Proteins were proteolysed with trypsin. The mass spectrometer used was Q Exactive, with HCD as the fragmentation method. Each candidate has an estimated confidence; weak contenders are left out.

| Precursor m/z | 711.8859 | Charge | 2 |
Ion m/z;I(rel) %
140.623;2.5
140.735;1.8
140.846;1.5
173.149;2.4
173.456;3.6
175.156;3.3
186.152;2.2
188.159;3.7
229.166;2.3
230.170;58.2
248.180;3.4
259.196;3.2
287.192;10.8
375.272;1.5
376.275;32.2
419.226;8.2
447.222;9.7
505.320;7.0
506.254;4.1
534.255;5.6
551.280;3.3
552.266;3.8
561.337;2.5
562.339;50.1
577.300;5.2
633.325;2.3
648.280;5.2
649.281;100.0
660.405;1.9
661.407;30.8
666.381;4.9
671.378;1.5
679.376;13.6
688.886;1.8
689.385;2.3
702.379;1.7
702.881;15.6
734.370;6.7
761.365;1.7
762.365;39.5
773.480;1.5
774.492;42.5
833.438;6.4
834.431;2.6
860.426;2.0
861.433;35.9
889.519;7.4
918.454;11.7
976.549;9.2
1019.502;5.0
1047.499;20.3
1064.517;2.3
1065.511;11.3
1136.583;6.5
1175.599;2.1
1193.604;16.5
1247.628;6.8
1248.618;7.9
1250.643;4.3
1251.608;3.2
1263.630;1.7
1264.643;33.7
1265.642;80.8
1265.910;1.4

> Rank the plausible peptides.
1. [+229.1629]-GC[+57.0215]SDIVGEK[+229.1629] - 99%

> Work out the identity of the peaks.
376.275  y1
505.320  y2
562.339  y3
661.407  y4
774.492  y5
889.519  y6
976.549  y7
1136.583  y8
287.192  b1
447.222  b2
534.255  b3
649.281  b4
762.365  b5
861.433  b6
918.454  b7
1047.499  b8
259.196  a1
419.226  a2
506.254  a3
734.370  a5
833.438  a6
1019.502  a8
702.881  precursor-H2O²⁺
230.170  intact tag

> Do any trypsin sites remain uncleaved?
No missed cleavages.

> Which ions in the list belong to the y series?
y1, y2, y3, y4, y5, y6, y7 and y8.

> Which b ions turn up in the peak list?
b1, b2, b3, b4, b5, b6, b7 and b8.